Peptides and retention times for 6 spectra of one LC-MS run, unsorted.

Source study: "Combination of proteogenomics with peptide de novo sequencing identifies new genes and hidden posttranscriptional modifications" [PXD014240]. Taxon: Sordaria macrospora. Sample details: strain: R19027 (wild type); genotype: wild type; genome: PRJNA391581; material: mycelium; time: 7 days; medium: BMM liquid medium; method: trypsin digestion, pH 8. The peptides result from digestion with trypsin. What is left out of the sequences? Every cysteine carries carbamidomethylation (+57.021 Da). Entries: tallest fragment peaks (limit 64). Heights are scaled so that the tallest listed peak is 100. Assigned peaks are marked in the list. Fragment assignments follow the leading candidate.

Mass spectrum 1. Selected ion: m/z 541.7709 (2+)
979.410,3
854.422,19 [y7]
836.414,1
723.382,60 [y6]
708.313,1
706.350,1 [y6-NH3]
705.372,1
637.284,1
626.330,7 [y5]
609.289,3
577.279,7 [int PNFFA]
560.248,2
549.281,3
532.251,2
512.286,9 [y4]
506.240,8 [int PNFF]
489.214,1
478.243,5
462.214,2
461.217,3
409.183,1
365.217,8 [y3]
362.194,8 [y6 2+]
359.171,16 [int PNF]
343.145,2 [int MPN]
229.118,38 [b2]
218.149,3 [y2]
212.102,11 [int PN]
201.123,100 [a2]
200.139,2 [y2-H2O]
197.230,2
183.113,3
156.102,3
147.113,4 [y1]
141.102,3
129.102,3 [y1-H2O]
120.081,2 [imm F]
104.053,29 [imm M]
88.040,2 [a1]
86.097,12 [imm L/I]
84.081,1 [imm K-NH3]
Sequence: DIMPNFFAK [high]
tR = 70.3 min

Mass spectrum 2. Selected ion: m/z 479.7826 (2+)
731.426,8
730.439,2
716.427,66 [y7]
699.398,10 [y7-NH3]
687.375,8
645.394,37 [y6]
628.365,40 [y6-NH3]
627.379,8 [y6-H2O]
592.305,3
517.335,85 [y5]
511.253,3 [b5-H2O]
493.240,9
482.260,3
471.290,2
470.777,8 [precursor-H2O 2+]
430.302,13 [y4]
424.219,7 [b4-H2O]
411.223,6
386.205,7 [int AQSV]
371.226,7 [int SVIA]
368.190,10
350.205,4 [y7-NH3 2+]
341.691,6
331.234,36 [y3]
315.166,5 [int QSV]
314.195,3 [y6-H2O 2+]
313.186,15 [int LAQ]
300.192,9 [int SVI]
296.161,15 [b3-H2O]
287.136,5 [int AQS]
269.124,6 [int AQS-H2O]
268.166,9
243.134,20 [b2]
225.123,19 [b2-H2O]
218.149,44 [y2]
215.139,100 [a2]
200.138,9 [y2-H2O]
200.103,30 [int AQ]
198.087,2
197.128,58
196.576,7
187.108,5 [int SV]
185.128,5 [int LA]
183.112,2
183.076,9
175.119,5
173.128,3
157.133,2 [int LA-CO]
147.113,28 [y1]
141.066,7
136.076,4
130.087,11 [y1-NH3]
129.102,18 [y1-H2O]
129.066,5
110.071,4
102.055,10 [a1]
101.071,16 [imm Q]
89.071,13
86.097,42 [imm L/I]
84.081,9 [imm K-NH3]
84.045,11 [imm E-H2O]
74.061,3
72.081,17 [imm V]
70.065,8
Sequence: ELAQSVIAK [high]
tR = 23.8 min

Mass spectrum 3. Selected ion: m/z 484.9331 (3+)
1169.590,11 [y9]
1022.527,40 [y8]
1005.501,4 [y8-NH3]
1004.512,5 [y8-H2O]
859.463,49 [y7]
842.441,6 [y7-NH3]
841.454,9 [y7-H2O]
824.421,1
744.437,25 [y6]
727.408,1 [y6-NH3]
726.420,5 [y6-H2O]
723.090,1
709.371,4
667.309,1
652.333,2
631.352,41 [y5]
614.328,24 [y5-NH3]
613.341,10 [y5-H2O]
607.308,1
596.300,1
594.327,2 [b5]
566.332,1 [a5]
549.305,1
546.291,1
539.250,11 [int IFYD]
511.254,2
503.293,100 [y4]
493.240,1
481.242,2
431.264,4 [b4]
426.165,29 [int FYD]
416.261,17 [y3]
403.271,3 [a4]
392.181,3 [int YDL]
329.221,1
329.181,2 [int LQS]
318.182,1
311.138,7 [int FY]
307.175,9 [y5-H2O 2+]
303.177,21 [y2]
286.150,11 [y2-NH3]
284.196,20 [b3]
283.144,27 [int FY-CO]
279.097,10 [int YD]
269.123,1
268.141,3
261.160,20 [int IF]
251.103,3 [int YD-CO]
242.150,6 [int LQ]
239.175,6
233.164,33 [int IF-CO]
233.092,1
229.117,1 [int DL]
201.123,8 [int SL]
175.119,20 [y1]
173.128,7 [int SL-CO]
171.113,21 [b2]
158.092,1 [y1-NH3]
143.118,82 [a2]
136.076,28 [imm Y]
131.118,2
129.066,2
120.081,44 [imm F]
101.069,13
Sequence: GIIFYDLQSLQR [high]
tR = 74.7 min

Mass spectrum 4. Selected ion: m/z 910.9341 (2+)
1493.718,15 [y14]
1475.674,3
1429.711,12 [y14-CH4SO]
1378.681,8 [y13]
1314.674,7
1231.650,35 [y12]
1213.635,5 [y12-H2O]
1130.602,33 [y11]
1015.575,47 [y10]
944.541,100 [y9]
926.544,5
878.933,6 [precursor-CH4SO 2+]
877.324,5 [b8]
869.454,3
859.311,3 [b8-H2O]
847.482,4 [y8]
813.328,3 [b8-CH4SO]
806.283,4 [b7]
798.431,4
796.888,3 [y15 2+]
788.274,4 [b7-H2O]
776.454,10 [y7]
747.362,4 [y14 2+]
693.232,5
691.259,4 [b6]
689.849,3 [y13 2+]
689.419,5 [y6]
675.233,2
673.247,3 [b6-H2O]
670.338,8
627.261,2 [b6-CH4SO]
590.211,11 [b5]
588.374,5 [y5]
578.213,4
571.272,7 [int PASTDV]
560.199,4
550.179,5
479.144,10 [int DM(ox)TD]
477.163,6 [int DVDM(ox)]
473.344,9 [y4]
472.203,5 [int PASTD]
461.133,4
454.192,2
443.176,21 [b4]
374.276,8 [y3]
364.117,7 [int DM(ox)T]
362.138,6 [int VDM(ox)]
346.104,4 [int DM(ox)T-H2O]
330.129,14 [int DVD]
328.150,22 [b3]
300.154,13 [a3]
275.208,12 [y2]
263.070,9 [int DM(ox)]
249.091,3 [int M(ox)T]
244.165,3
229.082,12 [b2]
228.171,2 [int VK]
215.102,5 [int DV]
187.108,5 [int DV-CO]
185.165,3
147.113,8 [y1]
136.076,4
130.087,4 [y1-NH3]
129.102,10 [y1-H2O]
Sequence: (ac)-ADVDM(ox)TDAPASTDVVKK [high]
tR = 45.6 min

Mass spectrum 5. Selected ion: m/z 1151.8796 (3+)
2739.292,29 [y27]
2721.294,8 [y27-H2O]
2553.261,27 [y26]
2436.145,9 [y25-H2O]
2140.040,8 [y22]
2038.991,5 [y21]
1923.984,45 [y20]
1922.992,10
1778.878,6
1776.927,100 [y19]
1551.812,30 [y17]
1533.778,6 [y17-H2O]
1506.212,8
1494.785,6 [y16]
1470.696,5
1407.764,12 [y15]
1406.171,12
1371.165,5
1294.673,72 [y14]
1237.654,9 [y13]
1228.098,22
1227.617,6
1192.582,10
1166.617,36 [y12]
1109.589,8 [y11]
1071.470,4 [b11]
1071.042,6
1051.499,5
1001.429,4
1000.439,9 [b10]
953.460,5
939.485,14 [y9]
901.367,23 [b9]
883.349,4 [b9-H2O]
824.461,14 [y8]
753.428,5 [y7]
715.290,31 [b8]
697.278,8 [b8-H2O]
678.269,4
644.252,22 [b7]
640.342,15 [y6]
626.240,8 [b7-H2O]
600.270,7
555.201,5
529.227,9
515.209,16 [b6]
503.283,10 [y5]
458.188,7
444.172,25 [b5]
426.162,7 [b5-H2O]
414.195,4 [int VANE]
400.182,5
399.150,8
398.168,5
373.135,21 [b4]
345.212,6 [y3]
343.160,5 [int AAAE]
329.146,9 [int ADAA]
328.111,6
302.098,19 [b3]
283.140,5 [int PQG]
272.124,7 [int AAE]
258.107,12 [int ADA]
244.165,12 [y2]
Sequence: DADAAAEAWVANETDFPQGSIGAGGIDALHSATPK [high]
tR = 81.5 min

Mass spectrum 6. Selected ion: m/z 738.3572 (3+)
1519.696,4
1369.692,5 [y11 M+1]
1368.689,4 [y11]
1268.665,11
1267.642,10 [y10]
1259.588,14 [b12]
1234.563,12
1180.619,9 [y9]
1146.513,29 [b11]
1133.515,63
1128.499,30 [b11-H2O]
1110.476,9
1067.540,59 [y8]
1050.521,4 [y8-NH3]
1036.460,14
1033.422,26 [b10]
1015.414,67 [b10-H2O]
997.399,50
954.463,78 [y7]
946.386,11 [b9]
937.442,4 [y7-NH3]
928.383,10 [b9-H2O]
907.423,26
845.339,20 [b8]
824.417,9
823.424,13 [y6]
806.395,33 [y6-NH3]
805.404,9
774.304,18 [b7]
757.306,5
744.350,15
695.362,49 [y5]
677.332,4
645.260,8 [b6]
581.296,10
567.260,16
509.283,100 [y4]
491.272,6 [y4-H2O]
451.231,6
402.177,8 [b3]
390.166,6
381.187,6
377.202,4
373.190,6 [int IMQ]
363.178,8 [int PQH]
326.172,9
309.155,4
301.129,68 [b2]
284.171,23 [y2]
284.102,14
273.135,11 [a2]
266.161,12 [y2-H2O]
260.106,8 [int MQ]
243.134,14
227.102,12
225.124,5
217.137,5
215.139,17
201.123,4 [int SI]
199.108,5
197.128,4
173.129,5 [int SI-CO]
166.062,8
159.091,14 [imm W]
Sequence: YHTGADEATSIIMQWPQHK [fairly high]
tR = 51.3 min